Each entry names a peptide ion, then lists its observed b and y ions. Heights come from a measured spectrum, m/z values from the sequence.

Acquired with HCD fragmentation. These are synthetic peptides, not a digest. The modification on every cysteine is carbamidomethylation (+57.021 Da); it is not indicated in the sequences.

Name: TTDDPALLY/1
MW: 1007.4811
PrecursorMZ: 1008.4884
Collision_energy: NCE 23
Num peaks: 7
433.157 4 b4
530.209 2 b5
576.339 23 y5
601.246 20 b6
691.366 2 y6
714.330 82 b7
827.415 100 b8

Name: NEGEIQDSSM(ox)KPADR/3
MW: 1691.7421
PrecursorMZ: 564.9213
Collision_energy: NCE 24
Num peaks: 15
175.119 1 y1
244.093 22 b2
301.114 2 b3
430.157 6 b4
454.219 5 y8++
458.236 4 y4
511.732 7 y9++
543.241 2 b5
575.761 20 y10++
632.304 24 y11++
696.825 9 y12++
725.336 100 y13++
786.326 1 b7
789.857 6 y14++
907.430 1 y8

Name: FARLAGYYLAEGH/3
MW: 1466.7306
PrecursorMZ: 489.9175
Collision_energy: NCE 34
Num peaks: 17
156.077 100 y1
213.098 89 y2
219.113 3 b2
263.635 5 y5++
342.141 38 y3
345.166 1 y6++
375.214 9 b3
413.178 98 y4
488.298 3 b4
526.262 50 y5
559.335 8 b5
616.357 51 b6
660.838 3 y12++
689.325 12 y6
779.420 93 b7
942.483 39 b8
1055.567 2 b9

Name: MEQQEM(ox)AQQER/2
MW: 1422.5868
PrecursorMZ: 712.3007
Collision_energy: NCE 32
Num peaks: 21
175.119 37 y1
261.090 72 b2
304.162 46 y2
389.149 48 b3
389.679 3 y6++
432.220 78 y3
454.201 4 y7++
517.208 16 b4
518.230 3 y8++
560.279 61 y4
582.259 22 y9++
631.316 94 y5
646.250 11 b5
778.351 74 y6
793.286 4 b6
864.323 3 b7
907.394 100 y7
1035.452 85 y8
1163.511 38 y9
1249.482 3 b10
1292.554 6 y10

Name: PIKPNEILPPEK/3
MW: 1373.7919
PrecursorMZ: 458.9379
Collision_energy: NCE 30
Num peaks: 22
147.113 14 y1
211.144 10 b2
235.634 12 y4++
276.155 4 y2
292.176 2 y5++
339.239 5 b3
340.192 11 b6++
373.208 23 y3
396.734 19 b7++
453.276 10 b8++
470.261 100 y4
518.787 7 y9++
550.335 2 b5
582.835 11 y10++
583.345 30 y5
639.377 5 y11++
679.377 17 b6
696.429 6 y6
792.461 18 b7
825.472 3 y7
905.545 7 b8
1036.567 9 y9

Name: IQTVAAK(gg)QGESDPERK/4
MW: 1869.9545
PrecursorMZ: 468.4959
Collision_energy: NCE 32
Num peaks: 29
147.113 5 y1
152.111 1 y2++
242.150 30 b2
265.158 89 y4++
303.214 12 y2
322.672 2 y5++
343.198 12 b3
366.188 10 y6++
429.881 1 y10+++
430.709 2 y7++
432.257 11 y3
453.560 3 y11+++
459.220 18 y8++
477.239 6 y12+++
510.262 1 y13+++
523.249 12 y9++
529.309 100 y4
584.340 3 b6
614.320 2 b11++
644.318 36 y10++
671.833 2 b12++
679.837 24 y11++
715.355 60 y12++
731.368 24 y6
764.889 6 y13++
815.413 3 y14++
860.411 7 y7
917.432 28 y8
1045.491 16 y9